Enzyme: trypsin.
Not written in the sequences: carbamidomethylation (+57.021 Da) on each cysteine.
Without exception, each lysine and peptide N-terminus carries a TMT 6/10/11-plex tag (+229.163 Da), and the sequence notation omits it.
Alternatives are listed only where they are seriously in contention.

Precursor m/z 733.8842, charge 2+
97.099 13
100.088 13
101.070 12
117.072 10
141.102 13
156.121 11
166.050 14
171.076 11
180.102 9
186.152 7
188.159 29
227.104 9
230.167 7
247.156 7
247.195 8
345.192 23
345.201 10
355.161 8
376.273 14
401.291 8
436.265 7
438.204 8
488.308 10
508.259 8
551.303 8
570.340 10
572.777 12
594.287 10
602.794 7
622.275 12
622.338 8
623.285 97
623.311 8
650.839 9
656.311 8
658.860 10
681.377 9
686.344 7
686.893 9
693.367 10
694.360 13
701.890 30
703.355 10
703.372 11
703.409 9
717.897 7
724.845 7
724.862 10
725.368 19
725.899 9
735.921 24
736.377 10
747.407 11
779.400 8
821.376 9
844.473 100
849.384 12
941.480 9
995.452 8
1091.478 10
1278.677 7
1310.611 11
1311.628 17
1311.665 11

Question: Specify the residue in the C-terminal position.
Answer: K = lysine.

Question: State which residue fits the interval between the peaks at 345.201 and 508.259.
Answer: The match is tyrosine (Y): gap 163.058, residue mass 163.063.

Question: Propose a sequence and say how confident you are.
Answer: DYDPEQNK, 90%

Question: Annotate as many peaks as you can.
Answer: [(376.273, "y1 +K"), (747.407, "y4 +EQN"), (844.473, "y5 +P"), (345.201, "b1 +D"), (508.259, "b2 +Y"), (623.285, "b3 +D"), (849.384, "b5 +PE"), (1091.478, "b7 +QN"), (941.480, "y6-H2O"), (724.862, "parent-H2O²⁺"), (725.368, "parent-NH3²⁺"), (355.161, "int. PEQ"), (101.070, "immonium Q")]

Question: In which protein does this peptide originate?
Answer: Photosystem I P700 chlorophyll a apoprotein A2 (psaB, A0A0S2ID14, Haematococcus lacustris), residues 398 to 405.